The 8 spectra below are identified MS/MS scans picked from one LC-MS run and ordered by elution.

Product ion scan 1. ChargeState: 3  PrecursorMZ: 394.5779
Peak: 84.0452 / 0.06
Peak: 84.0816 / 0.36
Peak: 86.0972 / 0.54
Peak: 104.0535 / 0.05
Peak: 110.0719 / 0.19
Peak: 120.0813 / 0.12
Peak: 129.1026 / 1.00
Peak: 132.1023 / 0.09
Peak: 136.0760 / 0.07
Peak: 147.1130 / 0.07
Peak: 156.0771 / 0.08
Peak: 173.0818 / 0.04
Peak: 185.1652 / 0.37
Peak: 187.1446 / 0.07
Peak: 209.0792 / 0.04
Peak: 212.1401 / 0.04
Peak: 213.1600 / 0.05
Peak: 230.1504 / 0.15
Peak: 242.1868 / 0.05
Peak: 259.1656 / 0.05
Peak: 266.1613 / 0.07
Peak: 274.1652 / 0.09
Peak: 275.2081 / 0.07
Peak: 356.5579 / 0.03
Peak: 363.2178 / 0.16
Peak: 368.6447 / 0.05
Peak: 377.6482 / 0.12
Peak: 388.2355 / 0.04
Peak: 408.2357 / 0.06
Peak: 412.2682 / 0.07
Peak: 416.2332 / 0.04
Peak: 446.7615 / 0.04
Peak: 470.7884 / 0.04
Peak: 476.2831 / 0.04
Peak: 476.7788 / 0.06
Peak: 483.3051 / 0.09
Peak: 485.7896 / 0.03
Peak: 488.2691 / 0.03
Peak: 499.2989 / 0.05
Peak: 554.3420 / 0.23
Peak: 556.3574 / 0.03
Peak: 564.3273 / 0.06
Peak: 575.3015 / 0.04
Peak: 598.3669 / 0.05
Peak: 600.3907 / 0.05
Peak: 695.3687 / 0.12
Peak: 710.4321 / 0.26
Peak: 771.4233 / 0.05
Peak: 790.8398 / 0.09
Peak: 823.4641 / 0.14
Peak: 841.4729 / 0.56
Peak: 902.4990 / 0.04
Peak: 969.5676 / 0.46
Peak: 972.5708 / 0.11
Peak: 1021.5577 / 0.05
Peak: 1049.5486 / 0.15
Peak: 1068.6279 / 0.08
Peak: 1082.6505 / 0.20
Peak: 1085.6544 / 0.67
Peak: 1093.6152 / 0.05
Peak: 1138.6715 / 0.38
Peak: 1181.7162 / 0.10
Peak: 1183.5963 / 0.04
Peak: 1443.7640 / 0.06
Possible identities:
#1 VIKMGVAAHKK (prob. 0.99)
Matched peaks:
Peak: 84.0452 / 0.06 (none)
Peak: 84.0816 / 0.36 (Imm-K-NH3)
Peak: 86.0972 / 0.54 (Imm-L/I)
Peak: 104.0535 / 0.05 (Imm-M)
Peak: 110.0719 / 0.19 (Imm-H)
Peak: 120.0813 / 0.12 (none)
Peak: 129.1026 / 1.00 (y_1-H2O)
Peak: 132.1023 / 0.09 (none)
Peak: 136.0760 / 0.07 (none)
Peak: 147.1130 / 0.07 (y_1)
Peak: 156.0771 / 0.08 (none)
Peak: 173.0818 / 0.04 (none)
Peak: 185.1652 / 0.37 (a_2)
Peak: 187.1446 / 0.07 (none)
Peak: 209.0792 / 0.04 (none)
Peak: 212.1401 / 0.04 (none)
Peak: 213.1600 / 0.05 (b_2)
Peak: 230.1504 / 0.15 (none)
Peak: 242.1868 / 0.05 (none)
Peak: 259.1656 / 0.05 (none)
Peak: 266.1613 / 0.07 (none)
Peak: 274.1652 / 0.09 (none)
Peak: 275.2081 / 0.07 (y_2)
Peak: 356.5579 / 0.03 (none)
Peak: 363.2178 / 0.16 (none)
Peak: 368.6447 / 0.05 (none)
Peak: 377.6482 / 0.12 (none)
Peak: 388.2355 / 0.04 (none)
Peak: 408.2357 / 0.06 (internal AAHK)
Peak: 412.2682 / 0.07 (y_3)
Peak: 416.2332 / 0.04 (internal KMGV)
Peak: 446.7615 / 0.04 (none)
Peak: 470.7884 / 0.04 (none)
Peak: 476.2831 / 0.04 (none)
Peak: 476.7788 / 0.06 (y_9-NH3++)
Peak: 483.3051 / 0.09 (y_4)
Peak: 485.7896 / 0.03 (none)
Peak: 488.2691 / 0.03 (none)
Peak: 499.2989 / 0.05 (none)
Peak: 554.3420 / 0.23 (y_5)
Peak: 556.3574 / 0.03 (none)
Peak: 564.3273 / 0.06 (none)
Peak: 575.3015 / 0.04 (none)
Peak: 598.3669 / 0.05 (none)
Peak: 600.3907 / 0.05 (none)
Peak: 695.3687 / 0.12 (none)
Peak: 710.4321 / 0.26 (y_7)
Peak: 771.4233 / 0.05 (none)
Peak: 790.8398 / 0.09 (none)
Peak: 823.4641 / 0.14 (none)
Peak: 841.4729 / 0.56 (y_8)
Peak: 902.4990 / 0.04 (none)
Peak: 969.5676 / 0.46 (y_9)
Peak: 972.5708 / 0.11 (none)
Peak: 1021.5577 / 0.05 (none)
Peak: 1049.5486 / 0.15 (none)
Peak: 1068.6279 / 0.08 (none)
Peak: 1082.6505 / 0.20 (y_10)
Peak: 1085.6544 / 0.67 (none)
Peak: 1093.6152 / 0.05 (none)
Peak: 1138.6715 / 0.38 (none)
Peak: 1181.7162 / 0.10 (prec)
Peak: 1183.5963 / 0.04 (none)
Peak: 1443.7640 / 0.06 (none)

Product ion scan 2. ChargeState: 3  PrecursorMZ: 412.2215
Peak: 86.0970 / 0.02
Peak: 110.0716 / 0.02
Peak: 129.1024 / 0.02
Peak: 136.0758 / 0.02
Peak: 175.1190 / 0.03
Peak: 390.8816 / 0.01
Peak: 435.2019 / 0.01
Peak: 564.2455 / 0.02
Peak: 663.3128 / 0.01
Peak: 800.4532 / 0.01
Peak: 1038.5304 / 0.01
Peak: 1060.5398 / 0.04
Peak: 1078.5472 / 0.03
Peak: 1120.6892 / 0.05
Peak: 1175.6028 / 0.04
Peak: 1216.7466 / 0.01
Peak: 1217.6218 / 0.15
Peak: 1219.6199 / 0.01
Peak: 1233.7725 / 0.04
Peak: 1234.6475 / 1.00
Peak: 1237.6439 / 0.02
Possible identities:
#1 RRMKVEMER (prob. 0.90)
Matched peaks:
Peak: 86.0970 / 0.02 (none)
Peak: 110.0716 / 0.02 (none)
Peak: 129.1024 / 0.02 (none)
Peak: 136.0758 / 0.02 (none)
Peak: 175.1190 / 0.03 (y_1)
Peak: 390.8816 / 0.01 (none)
Peak: 435.2019 / 0.01 (y_3)
Peak: 564.2455 / 0.02 (y_4)
Peak: 663.3128 / 0.01 (y_5)
Peak: 800.4532 / 0.01 (b_6)
Peak: 1038.5304 / 0.01 (none)
Peak: 1060.5398 / 0.04 (b_8)
Peak: 1078.5472 / 0.03 (y_8)
Peak: 1120.6892 / 0.05 (none)
Peak: 1175.6028 / 0.04 (none)
Peak: 1216.7466 / 0.01 (none)
Peak: 1217.6218 / 0.15 (none)
Peak: 1219.6199 / 0.01 (none)
Peak: 1233.7725 / 0.04 (none)
Peak: 1234.6475 / 1.00 (prec)
Peak: 1237.6439 / 0.02 (none)

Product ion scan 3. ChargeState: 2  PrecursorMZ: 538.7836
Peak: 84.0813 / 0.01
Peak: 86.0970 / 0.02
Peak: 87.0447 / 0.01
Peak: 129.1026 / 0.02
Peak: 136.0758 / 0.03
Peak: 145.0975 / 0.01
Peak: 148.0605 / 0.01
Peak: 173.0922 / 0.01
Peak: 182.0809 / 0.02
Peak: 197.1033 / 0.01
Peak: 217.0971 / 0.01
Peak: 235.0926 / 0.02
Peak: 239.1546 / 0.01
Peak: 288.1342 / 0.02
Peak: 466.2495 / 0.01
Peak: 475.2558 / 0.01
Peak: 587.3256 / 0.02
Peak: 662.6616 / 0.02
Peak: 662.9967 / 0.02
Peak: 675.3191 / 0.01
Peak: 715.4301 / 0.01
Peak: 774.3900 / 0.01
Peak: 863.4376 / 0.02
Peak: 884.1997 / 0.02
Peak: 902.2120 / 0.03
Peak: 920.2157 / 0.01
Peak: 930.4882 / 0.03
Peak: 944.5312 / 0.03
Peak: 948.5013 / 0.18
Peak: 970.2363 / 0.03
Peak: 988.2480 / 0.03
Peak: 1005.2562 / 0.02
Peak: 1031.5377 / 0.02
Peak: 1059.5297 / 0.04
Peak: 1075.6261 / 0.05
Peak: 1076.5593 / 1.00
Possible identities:
#1 GRFEGQVRQ (prob. 0.90)
Matched peaks:
Peak: 84.0813 / 0.01 (none)
Peak: 86.0970 / 0.02 (none)
Peak: 87.0447 / 0.01 (none)
Peak: 129.1026 / 0.02 (none)
Peak: 136.0758 / 0.03 (none)
Peak: 145.0975 / 0.01 (none)
Peak: 148.0605 / 0.01 (none)
Peak: 173.0922 / 0.01 (none)
Peak: 182.0809 / 0.02 (none)
Peak: 197.1033 / 0.01 (b_2-NH3)
Peak: 217.0971 / 0.01 (none)
Peak: 235.0926 / 0.02 (none)
Peak: 239.1546 / 0.01 (none)
Peak: 288.1342 / 0.02 (none)
Peak: 466.2495 / 0.01 (none)
Peak: 475.2558 / 0.01 (none)
Peak: 587.3256 / 0.02 (y_5)
Peak: 662.6616 / 0.02 (none)
Peak: 662.9967 / 0.02 (none)
Peak: 675.3191 / 0.01 (b_6)
Peak: 715.4301 / 0.01 (none)
Peak: 774.3900 / 0.01 (b_7)
Peak: 863.4376 / 0.02 (y_7)
Peak: 884.1997 / 0.02 (none)
Peak: 902.2120 / 0.03 (none)
Peak: 920.2157 / 0.01 (none)
Peak: 930.4882 / 0.03 (b_8)
Peak: 944.5312 / 0.03 (none)
Peak: 948.5013 / 0.18 (none)
Peak: 970.2363 / 0.03 (none)
Peak: 988.2480 / 0.03 (none)
Peak: 1005.2562 / 0.02 (none)
Peak: 1031.5377 / 0.02 (none)
Peak: 1059.5297 / 0.04 (none)
Peak: 1075.6261 / 0.05 (none)
Peak: 1076.5593 / 1.00 (prec)

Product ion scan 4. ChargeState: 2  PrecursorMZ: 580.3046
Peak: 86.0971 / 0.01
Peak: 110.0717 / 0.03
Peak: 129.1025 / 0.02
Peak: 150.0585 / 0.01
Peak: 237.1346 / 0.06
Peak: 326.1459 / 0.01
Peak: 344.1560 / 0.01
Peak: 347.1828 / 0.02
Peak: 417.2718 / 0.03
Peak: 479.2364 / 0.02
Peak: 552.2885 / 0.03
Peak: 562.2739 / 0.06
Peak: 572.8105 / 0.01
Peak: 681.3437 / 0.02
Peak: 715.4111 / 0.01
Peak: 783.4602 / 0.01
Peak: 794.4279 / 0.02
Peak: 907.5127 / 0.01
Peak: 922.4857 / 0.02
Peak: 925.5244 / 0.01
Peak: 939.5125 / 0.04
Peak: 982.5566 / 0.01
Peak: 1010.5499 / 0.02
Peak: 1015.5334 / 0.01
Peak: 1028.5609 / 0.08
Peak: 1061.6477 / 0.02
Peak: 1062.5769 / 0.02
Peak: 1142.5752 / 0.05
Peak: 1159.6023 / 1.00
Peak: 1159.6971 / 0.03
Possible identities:
#1 RRQEQIQAM (prob. 0.90)
Matched peaks:
Peak: 86.0971 / 0.01 (Imm-L/I)
Peak: 110.0717 / 0.03 (none)
Peak: 129.1025 / 0.02 (none)
Peak: 150.0585 / 0.01 (y_1)
Peak: 237.1346 / 0.06 (none)
Peak: 326.1459 / 0.01 (none)
Peak: 344.1560 / 0.01 (none)
Peak: 347.1828 / 0.02 (none)
Peak: 417.2718 / 0.03 (none)
Peak: 479.2364 / 0.02 (none)
Peak: 552.2885 / 0.03 (none)
Peak: 562.2739 / 0.06 (none)
Peak: 572.8105 / 0.01 (none)
Peak: 681.3437 / 0.02 (b_5-NH3)
Peak: 715.4111 / 0.01 (none)
Peak: 783.4602 / 0.01 (none)
Peak: 794.4279 / 0.02 (b_6-NH3)
Peak: 907.5127 / 0.01 (none)
Peak: 922.4857 / 0.02 (b_7-NH3)
Peak: 925.5244 / 0.01 (none)
Peak: 939.5125 / 0.04 (b_7)
Peak: 982.5566 / 0.01 (a_8)
Peak: 1010.5499 / 0.02 (b_8)
Peak: 1015.5334 / 0.01 (none)
Peak: 1028.5609 / 0.08 (none)
Peak: 1061.6477 / 0.02 (none)
Peak: 1062.5769 / 0.02 (none)
Peak: 1142.5752 / 0.05 (none)
Peak: 1159.6023 / 1.00 (prec)
Peak: 1159.6971 / 0.03 (none)

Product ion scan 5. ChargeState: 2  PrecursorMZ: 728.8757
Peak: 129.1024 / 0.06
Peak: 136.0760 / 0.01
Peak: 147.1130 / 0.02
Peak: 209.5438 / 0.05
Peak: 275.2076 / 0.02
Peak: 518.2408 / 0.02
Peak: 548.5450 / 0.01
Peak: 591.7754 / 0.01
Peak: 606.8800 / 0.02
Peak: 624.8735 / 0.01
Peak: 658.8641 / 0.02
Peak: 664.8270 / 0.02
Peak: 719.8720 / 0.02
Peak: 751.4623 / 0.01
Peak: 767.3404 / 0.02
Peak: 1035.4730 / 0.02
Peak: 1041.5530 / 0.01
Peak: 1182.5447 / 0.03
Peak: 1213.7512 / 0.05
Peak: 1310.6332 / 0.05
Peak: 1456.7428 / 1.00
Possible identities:
#1 KRFDTEEEFKK (prob. 0.90)
Matched peaks:
Peak: 129.1024 / 0.06 (y_1-H2O)
Peak: 136.0760 / 0.01 (none)
Peak: 147.1130 / 0.02 (y_1)
Peak: 209.5438 / 0.05 (none)
Peak: 275.2076 / 0.02 (y_2)
Peak: 518.2408 / 0.02 (b_8++)
Peak: 548.5450 / 0.01 (none)
Peak: 591.7754 / 0.01 (b_9++)
Peak: 606.8800 / 0.02 (none)
Peak: 624.8735 / 0.01 (none)
Peak: 658.8641 / 0.02 (none)
Peak: 664.8270 / 0.02 (y_10++)
Peak: 719.8720 / 0.02 (prec-H2O++)
Peak: 751.4623 / 0.01 (none)
Peak: 767.3404 / 0.02 (none)
Peak: 1035.4730 / 0.02 (b_8)
Peak: 1041.5530 / 0.01 (none)
Peak: 1182.5447 / 0.03 (b_9)
Peak: 1213.7512 / 0.05 (none)
Peak: 1310.6332 / 0.05 (b_10)
Peak: 1456.7428 / 1.00 (prec)

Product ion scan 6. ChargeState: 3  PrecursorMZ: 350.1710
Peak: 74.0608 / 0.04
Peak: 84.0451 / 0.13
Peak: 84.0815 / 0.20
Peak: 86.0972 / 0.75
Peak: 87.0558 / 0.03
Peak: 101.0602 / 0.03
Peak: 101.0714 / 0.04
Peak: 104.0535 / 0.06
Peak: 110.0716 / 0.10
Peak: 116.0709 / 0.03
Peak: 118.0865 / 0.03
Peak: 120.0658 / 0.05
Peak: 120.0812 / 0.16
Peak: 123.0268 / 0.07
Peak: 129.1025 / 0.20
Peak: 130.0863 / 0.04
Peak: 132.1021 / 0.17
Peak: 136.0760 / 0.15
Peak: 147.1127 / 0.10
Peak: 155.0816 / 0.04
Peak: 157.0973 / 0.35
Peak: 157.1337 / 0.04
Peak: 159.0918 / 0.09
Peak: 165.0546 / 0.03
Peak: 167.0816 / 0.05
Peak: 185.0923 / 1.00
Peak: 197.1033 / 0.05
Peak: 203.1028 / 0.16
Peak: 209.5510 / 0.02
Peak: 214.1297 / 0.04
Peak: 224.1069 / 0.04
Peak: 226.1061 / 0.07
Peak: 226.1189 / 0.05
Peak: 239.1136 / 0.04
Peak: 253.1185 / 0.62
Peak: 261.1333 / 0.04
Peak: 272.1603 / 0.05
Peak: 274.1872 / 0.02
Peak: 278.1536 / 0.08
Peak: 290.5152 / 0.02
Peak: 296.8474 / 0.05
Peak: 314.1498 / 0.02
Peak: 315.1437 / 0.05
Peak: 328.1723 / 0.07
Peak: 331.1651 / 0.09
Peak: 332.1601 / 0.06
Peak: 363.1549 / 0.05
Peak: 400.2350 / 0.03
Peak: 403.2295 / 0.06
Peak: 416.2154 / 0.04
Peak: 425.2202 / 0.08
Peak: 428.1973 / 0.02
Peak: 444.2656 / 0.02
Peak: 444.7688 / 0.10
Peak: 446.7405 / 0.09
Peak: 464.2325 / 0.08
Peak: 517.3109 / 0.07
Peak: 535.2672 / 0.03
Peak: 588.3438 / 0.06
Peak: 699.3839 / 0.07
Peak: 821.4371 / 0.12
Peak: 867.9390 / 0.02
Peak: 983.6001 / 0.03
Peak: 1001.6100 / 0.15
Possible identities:
#1 GRNEGAWMK (prob. 0.90)
Matched peaks:
Peak: 74.0608 / 0.04 (y_1++)
Peak: 84.0451 / 0.13 (Imm-E-H2O)
Peak: 84.0815 / 0.20 (Imm-K-NH3)
Peak: 86.0972 / 0.75 (none)
Peak: 87.0558 / 0.03 (Imm-N)
Peak: 101.0602 / 0.03 (none)
Peak: 101.0714 / 0.04 (none)
Peak: 104.0535 / 0.06 (Imm-M)
Peak: 110.0716 / 0.10 (none)
Peak: 116.0709 / 0.03 (none)
Peak: 118.0865 / 0.03 (none)
Peak: 120.0658 / 0.05 (none)
Peak: 120.0812 / 0.16 (none)
Peak: 123.0268 / 0.07 (none)
Peak: 129.1025 / 0.20 (y_1-H2O)
Peak: 130.0863 / 0.04 (y_1-NH3)
Peak: 132.1021 / 0.17 (none)
Peak: 136.0760 / 0.15 (none)
Peak: 147.1127 / 0.10 (y_1)
Peak: 155.0816 / 0.04 (none)
Peak: 157.0973 / 0.35 (none)
Peak: 157.1337 / 0.04 (none)
Peak: 159.0918 / 0.09 (Imm-W)
Peak: 165.0546 / 0.03 (none)
Peak: 167.0816 / 0.05 (none)
Peak: 185.0923 / 1.00 (none)
Peak: 197.1033 / 0.05 (b_2-NH3)
Peak: 203.1028 / 0.16 (none)
Peak: 209.5510 / 0.02 (none)
Peak: 214.1297 / 0.04 (b_2)
Peak: 224.1069 / 0.04 (y_3-NH3++)
Peak: 226.1061 / 0.07 (none)
Peak: 226.1189 / 0.05 (none)
Peak: 239.1136 / 0.04 (none)
Peak: 253.1185 / 0.62 (none)
Peak: 261.1333 / 0.04 (none)
Peak: 272.1603 / 0.05 (none)
Peak: 274.1872 / 0.02 (none)
Peak: 278.1536 / 0.08 (y_2)
Peak: 290.5152 / 0.02 (none)
Peak: 296.8474 / 0.05 (none)
Peak: 314.1498 / 0.02 (none)
Peak: 315.1437 / 0.05 (none)
Peak: 328.1723 / 0.07 (b_3)
Peak: 331.1651 / 0.09 (y_8+++)
Peak: 332.1601 / 0.06 (none)
Peak: 363.1549 / 0.05 (none)
Peak: 400.2350 / 0.03 (none)
Peak: 403.2295 / 0.06 (none)
Peak: 416.2154 / 0.04 (none)
Peak: 425.2202 / 0.08 (none)
Peak: 428.1973 / 0.02 (none)
Peak: 444.2656 / 0.02 (none)
Peak: 444.7688 / 0.10 (none)
Peak: 446.7405 / 0.09 (none)
Peak: 464.2325 / 0.08 (y_3)
Peak: 517.3109 / 0.07 (none)
Peak: 535.2672 / 0.03 (y_4)
Peak: 588.3438 / 0.06 (none)
Peak: 699.3839 / 0.07 (none)
Peak: 821.4371 / 0.12 (none)
Peak: 867.9390 / 0.02 (none)
Peak: 983.6001 / 0.03 (none)
Peak: 1001.6100 / 0.15 (none)

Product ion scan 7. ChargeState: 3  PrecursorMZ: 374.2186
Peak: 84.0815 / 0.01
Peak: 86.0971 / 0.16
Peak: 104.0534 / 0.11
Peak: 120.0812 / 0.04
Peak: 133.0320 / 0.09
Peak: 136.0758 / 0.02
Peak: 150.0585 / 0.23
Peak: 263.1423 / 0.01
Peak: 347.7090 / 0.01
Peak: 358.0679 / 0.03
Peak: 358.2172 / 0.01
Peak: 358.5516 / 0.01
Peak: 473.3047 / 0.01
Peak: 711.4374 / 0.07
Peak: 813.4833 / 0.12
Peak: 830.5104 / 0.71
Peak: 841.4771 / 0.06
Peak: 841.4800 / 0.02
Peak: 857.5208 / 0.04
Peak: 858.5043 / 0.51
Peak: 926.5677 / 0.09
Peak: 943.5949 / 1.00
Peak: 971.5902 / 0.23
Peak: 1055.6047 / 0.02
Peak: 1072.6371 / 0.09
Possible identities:
#1 KRVRNGFLM (prob. 0.90)
Matched peaks:
Peak: 84.0815 / 0.01 (Imm-K-NH3)
Peak: 86.0971 / 0.16 (Imm-L/I)
Peak: 104.0534 / 0.11 (Imm-M)
Peak: 120.0812 / 0.04 (Imm-F)
Peak: 133.0320 / 0.09 (none)
Peak: 136.0758 / 0.02 (none)
Peak: 150.0585 / 0.23 (y_1)
Peak: 263.1423 / 0.01 (y_2)
Peak: 347.7090 / 0.01 (b_6-NH3++)
Peak: 358.0679 / 0.03 (none)
Peak: 358.2172 / 0.01 (none)
Peak: 358.5516 / 0.01 (none)
Peak: 473.3047 / 0.01 (none)
Peak: 711.4374 / 0.07 (b_6)
Peak: 813.4833 / 0.12 (none)
Peak: 830.5104 / 0.71 (a_7)
Peak: 841.4771 / 0.06 (none)
Peak: 841.4800 / 0.02 (b_7-NH3)
Peak: 857.5208 / 0.04 (none)
Peak: 858.5043 / 0.51 (b_7)
Peak: 926.5677 / 0.09 (none)
Peak: 943.5949 / 1.00 (a_8)
Peak: 971.5902 / 0.23 (b_8)
Peak: 1055.6047 / 0.02 (none)
Peak: 1072.6371 / 0.09 (none)

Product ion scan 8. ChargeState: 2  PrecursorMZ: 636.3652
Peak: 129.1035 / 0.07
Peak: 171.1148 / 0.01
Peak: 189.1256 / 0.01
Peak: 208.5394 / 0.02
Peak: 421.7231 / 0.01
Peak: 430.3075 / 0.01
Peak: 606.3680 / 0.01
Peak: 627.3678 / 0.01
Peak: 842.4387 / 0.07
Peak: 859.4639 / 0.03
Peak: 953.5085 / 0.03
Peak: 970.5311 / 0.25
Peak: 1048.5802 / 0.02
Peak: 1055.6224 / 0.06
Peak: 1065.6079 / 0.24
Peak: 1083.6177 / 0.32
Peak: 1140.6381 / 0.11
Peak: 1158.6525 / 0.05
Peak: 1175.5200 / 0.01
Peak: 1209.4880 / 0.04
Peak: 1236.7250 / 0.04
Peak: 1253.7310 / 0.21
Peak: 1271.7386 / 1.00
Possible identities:
#1 KRWQNEKLGL (prob. 0.90)
Matched peaks:
Peak: 129.1035 / 0.07 (none)
Peak: 171.1148 / 0.01 (y_2-H2O)
Peak: 189.1256 / 0.01 (y_2)
Peak: 208.5394 / 0.02 (none)
Peak: 421.7231 / 0.01 (b_6++)
Peak: 430.3075 / 0.01 (y_4)
Peak: 606.3680 / 0.01 (none)
Peak: 627.3678 / 0.01 (prec-H2O++)
Peak: 842.4387 / 0.07 (b_6)
Peak: 859.4639 / 0.03 (none)
Peak: 953.5085 / 0.03 (b_7-NH3)
Peak: 970.5311 / 0.25 (b_7)
Peak: 1048.5802 / 0.02 (none)
Peak: 1055.6224 / 0.06 (a_8)
Peak: 1065.6079 / 0.24 (b_8-H2O)
Peak: 1083.6177 / 0.32 (b_8)
Peak: 1140.6381 / 0.11 (b_9)
Peak: 1158.6525 / 0.05 (none)
Peak: 1175.5200 / 0.01 (none)
Peak: 1209.4880 / 0.04 (none)
Peak: 1236.7250 / 0.04 (none)
Peak: 1253.7310 / 0.21 (none)
Peak: 1271.7386 / 1.00 (prec)

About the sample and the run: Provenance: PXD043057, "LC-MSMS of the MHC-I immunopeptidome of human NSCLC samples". Material from Homo sapiens was analysed. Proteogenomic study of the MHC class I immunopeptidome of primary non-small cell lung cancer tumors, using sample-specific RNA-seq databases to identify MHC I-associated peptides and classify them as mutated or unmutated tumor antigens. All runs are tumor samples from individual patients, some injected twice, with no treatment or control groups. Experimental condition: material: lung tumor tissue; clinical group: non-small cell lung carcinoma; extract: MHC class I immunoprecipitation (W6/32), eluted peptides. Note that the peptides were measured with no protease digestion. These spectra were measured on orbitrap.